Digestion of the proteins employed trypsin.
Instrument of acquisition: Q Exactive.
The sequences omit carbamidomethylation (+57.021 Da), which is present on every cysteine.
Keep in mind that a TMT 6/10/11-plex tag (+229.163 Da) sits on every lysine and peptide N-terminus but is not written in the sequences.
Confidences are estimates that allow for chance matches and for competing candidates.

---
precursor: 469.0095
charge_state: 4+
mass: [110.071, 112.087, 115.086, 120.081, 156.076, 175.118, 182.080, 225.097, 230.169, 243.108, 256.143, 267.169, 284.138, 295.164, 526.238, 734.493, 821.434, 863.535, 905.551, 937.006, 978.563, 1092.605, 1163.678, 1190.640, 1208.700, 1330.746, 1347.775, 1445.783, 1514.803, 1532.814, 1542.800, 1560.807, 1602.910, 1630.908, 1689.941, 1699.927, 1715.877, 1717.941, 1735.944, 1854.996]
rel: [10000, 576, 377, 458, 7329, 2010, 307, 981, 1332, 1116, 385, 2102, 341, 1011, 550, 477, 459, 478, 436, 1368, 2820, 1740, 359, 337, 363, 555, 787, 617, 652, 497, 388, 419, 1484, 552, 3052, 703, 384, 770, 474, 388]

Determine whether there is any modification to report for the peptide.
None.

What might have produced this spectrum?
FKEDNVRPWSH
How sure: almost certain, 99%
Runners-up: n/a

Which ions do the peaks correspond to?
imm(H) at 110.071, y1 at 156.076, a10 at 1689.941, b4 at 978.563, b5 at 1092.605, a9 at 1602.910, precursor++ at 937.006, whole tag at 230.169, y2 at 243.108, y2-H2O at 225.097, b7 at 1347.775, b10 at 1717.941, b10-H2O at 1699.927, imm(R-NH3) at 112.087, b7-NH3 at 1330.746, b9 at 1630.908, y4 at 526.238, b3 at 863.535, b2 at 734.493, imm(F) at 120.081, internal PW-CO at 256.143, internal PW at 284.138

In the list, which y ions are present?
y1, y2 and y4.

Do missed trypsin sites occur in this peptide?
After K2; 1 in total.